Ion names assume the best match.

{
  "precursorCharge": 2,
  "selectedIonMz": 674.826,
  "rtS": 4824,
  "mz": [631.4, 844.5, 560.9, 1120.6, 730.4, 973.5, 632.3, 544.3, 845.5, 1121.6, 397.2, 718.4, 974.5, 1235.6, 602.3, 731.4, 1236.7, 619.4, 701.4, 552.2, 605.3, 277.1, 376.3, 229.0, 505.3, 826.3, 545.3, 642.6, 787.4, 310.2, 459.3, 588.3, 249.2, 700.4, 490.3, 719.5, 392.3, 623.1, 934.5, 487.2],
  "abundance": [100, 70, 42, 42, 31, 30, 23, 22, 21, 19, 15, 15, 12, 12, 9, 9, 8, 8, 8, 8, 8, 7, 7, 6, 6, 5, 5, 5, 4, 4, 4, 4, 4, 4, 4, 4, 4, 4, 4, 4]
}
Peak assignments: {"y5": 631.4, "y7": 844.5, "y9^2": 560.9, "y9": 1120.6, "y6": 730.4, "y8": 973.5, "y5 isotope": 632.3, "y4": 544.3, "y7 isotope": 845.5, "y9 isotope": 1121.6, "y3": 397.2, "b6": 718.4, "y8 isotope": 974.5, "y10": 1235.6, "b5-NH3": 602.3, "y6 isotope": 731.4, "y10 isotope": 1236.7, "b5": 619.4, "b6-NH3": 701.4, "b3": 376.3, "b2": 229.0, "b4": 505.3, "y7-H2O": 826.3, "y4 isotope": 545.3, "b7-H2O": 787.4, "y2": 310.2, "b6-H2O": 700.4, "b6 isotope": 719.5, "b8-H2O": 934.5, "b4-H2O": 487.2}
Top candidate: IDFENVSFSYK
Confidence: 99%
PTMs: none
Share of listed intensity explained: 91%
Bond coverage: 9 of 10
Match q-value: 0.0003
Precursor neutral mass: 1347.637 Da
Residues the ladder does not order: Y10-K11

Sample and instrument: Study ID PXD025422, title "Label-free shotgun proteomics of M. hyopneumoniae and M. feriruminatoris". The study's record names Mesomycoplasma hyopneumoniae 232 and Mycoplasma feriruminatoris. Experimental condition: strain: 232; material: cells; medium: Hayflick medium without glucose with 0.5% sodium pyruvate; time: 48 h growth. Digested with trypsin. Measured on LTQ Orbitrap Velos (CID). Fragment tolerance: 0.5 m/z.